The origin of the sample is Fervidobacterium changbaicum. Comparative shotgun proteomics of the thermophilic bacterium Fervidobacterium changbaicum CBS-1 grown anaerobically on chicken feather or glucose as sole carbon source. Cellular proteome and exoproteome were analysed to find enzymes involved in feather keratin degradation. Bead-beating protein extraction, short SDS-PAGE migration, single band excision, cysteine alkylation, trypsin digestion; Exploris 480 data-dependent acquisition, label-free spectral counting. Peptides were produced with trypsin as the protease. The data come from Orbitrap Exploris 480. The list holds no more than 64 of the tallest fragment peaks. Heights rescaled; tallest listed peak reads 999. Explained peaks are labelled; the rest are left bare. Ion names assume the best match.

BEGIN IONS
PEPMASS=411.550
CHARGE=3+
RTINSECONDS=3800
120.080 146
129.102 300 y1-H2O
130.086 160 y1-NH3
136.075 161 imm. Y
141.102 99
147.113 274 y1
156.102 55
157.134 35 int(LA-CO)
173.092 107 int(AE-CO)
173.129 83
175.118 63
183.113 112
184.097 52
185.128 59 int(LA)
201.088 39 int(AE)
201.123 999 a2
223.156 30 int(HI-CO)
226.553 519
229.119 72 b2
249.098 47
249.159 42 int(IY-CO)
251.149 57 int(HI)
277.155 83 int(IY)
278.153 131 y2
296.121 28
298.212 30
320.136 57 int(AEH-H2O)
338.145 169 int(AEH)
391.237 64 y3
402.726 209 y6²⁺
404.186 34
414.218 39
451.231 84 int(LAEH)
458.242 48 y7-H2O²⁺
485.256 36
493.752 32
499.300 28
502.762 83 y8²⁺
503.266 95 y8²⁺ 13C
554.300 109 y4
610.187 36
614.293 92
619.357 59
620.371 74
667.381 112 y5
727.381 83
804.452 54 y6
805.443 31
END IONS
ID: DLAEHIYLMK, 0.99
Modifications: none; Calculated monoisotopic mass: 1231.6271 Da; Share of listed intensity explained: 67%; Backbone bonds with an ion: 7 of 9; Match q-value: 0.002; Measured neutral mass: 1231.628 Da